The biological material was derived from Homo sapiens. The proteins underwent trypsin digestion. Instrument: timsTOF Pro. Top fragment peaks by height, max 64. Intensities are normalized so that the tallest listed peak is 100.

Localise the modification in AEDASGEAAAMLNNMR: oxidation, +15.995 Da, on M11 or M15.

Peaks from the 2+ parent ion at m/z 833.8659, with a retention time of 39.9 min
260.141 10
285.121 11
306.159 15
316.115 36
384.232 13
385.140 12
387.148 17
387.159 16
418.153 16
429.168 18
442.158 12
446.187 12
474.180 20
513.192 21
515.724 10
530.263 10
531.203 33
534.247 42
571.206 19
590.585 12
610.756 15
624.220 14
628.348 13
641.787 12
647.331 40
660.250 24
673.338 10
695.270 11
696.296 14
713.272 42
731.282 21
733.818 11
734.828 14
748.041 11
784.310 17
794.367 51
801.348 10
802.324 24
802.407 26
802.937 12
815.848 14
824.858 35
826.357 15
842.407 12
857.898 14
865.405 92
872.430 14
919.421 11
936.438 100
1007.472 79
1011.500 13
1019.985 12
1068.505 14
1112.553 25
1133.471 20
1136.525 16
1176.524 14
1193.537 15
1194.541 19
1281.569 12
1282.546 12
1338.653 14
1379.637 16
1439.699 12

The modification is placed on M11, which gives AEDASGEAAAM(+15.99)LNNMR. With the modification on M11 there is a fit to y4 at 534.247, y5 at 647.331 and b12 at 1133.471; with it on M15 there is not.

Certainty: 99%
Ion assignments: {"306.159": "y2", "316.115": "b3", "387.148": "b4", "446.187": "a5", "474.180": "b5", "513.192": "b6-H2O", "531.203": "b6", "534.247": "y4", "647.331": "y5", "660.250": "b7", "713.272": "b8-H2O", "731.282": "b8", "733.818": "y14^2+", "784.310": "b9-H2O", "794.367": "y6", "802.324": "b9", "824.858": "p-H2O^2+", "865.405": "y7", "919.421": "y8-NH3", "936.438": "y8", "1007.472": "y9", "1133.471": "b12", "1136.525": "y10", "1176.524": "y11-NH3", "1193.537": "y11", "1194.541": "y11 isotope"}